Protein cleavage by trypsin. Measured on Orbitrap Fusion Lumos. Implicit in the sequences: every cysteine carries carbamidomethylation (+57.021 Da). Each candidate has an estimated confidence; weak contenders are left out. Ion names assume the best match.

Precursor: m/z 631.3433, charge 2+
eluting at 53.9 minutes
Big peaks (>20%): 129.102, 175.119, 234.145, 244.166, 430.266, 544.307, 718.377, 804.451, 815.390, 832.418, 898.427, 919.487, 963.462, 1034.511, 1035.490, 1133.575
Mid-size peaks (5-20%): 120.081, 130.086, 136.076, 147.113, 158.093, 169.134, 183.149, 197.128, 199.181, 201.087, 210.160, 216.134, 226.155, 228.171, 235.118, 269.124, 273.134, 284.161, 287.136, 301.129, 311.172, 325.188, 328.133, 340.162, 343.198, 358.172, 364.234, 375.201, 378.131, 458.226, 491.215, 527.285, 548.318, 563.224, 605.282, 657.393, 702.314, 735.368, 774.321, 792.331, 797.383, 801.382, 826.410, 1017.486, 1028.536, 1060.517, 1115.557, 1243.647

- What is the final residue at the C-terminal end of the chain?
  Lysine, symbol K.

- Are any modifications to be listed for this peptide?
  Modified: yes (deamidation on N3).

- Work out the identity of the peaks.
  832.418 → b7
129.102 → y1-H2O
1034.511 → y9
430.266 → y4
234.145 → y2
1133.575 → y10
544.307 → y5
815.390 → b7-NH3
919.487 → y8
718.377 → b6
804.451 → y7
147.113 → y1
378.131 → internal N(+0.98)DF
343.198 → b3
1028.536 → b9
1017.486 → y9-NH3
169.134 → internal PV-CO
216.134 → y2-H2O
130.086 → y1-NH3
311.172 → internal NPV
527.285 → y5-NH3
491.215 → internal N(+0.98)DFI
228.171 → b2
284.161 → internal PVS
1115.557 → b10
657.393 → y6
197.128 → internal PV
458.226 → b4
375.201 → internal FIN
210.160 → b2-H2O
120.081 → Imm-F
325.188 → b3-H2O

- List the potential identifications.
  KVN(+0.98)DFINPVSK
Reliability: 0.99

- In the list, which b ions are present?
  b2, b3, b4, b6, b7, b9 and b10.